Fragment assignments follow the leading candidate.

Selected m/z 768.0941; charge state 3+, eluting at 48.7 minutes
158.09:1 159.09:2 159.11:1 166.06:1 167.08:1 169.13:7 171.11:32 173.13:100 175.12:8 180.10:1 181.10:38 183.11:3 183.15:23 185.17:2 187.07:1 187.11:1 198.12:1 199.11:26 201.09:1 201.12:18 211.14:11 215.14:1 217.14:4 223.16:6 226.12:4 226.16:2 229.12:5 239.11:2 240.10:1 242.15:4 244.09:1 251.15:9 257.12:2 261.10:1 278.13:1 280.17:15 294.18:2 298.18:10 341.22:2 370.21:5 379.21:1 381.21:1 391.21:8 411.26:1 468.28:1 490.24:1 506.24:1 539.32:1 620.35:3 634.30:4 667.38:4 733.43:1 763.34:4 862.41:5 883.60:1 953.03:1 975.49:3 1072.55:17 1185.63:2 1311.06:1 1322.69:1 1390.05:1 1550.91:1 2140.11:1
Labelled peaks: y1 +R (175.12), y2 +C (278.13), y3 +I (391.21), y4 +D (506.24), y5 +Q (634.30), y6 +E (763.34), y7 +V (862.41), y8 +I (975.49), y9 +P (1072.55), y10 +L (1185.63), y11 +H (1322.69), b2 +SL (201.12), b3 +P (298.18), y1-NH3 (158.09), y2-NH3 (261.10), b2-H2O (183.11), b3-H2O (280.17), b4-H2O (381.21), a2 (173.13), int. PT-CO (171.11), int. PT-H2O (181.10), int. LP-CO (183.15), int. PT (199.11), int. LP (211.14), int. IH-CO (223.16), int. VE (229.12), int. LQ (242.15), int. QD (244.09), int. IH (251.15), int. QQ (257.12), int. VLQ (341.22), int. LQQ (370.21), int. QIH (379.21), int. LPTV (411.26), int. PTVLQ (539.32), int. PTVLQQ (667.38)
Match: SLPTVLQQIHLPIVEQDICR
Posterior probability: 0.99
Modifications: none | Formula: C102H172N28O30S | Theoretical neutral mass: 2301.2515 Da | Precursor mass error: +3.9 ppm | Intensity explained: 88% | Bond coverage: 13 of 19 | Measured neutral mass: 2301.260 Da

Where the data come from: The enzyme used for digestion was trypsin. Which instrument and fragmentation? Q Exactive and HCD.